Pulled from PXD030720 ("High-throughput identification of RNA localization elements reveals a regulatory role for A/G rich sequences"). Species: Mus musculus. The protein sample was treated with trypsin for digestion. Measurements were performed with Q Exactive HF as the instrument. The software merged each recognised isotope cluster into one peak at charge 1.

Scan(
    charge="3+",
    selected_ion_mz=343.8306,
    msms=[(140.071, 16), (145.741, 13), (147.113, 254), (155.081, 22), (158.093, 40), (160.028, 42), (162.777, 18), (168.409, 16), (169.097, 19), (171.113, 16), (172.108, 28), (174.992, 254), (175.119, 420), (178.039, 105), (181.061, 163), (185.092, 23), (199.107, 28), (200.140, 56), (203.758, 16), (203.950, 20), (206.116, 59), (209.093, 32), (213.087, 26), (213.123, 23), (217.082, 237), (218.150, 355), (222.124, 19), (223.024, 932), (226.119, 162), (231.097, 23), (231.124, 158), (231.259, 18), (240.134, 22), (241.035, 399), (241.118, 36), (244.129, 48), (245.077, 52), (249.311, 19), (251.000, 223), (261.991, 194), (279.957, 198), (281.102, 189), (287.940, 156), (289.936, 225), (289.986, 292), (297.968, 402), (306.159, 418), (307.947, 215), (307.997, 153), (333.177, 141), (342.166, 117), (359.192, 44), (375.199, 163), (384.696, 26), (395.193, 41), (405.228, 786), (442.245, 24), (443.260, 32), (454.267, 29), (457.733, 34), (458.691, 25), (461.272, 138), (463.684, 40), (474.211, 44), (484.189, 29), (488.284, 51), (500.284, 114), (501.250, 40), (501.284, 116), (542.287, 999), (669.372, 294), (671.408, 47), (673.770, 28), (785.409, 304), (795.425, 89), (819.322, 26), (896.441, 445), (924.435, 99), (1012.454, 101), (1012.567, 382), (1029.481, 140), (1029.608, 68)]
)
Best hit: DEDKHVMR - 0.99
Modifications: none; Calculated mass: 1028.4709 Da; Error: -0.9 ppm; Share of listed intensity explained: 33%; Source protein: Coiled-coil domain-containing protein 124 (Ccdc124, Q9D8X2); Organism: Mus musculus; Neutral mass: 1028.470 Da; Residues the ladder does not order: D3-K4
Peak labels: 158.093 = y1-NH3+, 175.119 = y1+, 217.082 = a2+, 245.077 = b2+, 306.159 = y2+, 384.696 = y6-NH3++, 405.228 = y3+, 457.733 = y7++, 542.287 = y4+, 785.409 = y6+, 896.441 = y7-H2O+, 1029.481 = prec+